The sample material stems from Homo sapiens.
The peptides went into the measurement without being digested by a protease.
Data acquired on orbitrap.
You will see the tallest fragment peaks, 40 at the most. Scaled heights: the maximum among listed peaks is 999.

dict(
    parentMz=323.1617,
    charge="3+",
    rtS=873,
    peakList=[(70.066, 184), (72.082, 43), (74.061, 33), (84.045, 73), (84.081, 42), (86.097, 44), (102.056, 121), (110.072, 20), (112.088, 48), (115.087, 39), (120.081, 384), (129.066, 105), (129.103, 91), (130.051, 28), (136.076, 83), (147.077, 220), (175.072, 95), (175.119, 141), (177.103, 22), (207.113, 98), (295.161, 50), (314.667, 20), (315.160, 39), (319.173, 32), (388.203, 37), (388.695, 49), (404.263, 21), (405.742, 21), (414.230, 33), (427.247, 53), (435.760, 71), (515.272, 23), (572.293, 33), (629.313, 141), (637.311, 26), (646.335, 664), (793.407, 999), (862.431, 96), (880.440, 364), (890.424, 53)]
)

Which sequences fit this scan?
SSFGGGRGSR
Estimated confidence: 99%

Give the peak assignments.
mz,ion
175.119,y1
319.173,y3
295.161,y6++
646.335,y7
793.407,y8
880.440,y9
175.072,b2
515.272,y5-NH3
572.293,y6-NH3
629.313,y7-NH3
314.667,y7-H2O++
315.160,y7-NH3++
388.203,y8-H2O++
388.695,y8-NH3++
862.431,y9-H2O
147.077,a2
112.088,immonium R-NH3
120.081,immonium F

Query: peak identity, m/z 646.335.
The signal at m/z 646.335 is annotated y7: the last 7 residues (GGGRGSR), charge 1+.

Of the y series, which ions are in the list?
y1, y3, y6, y7, y8 and y9.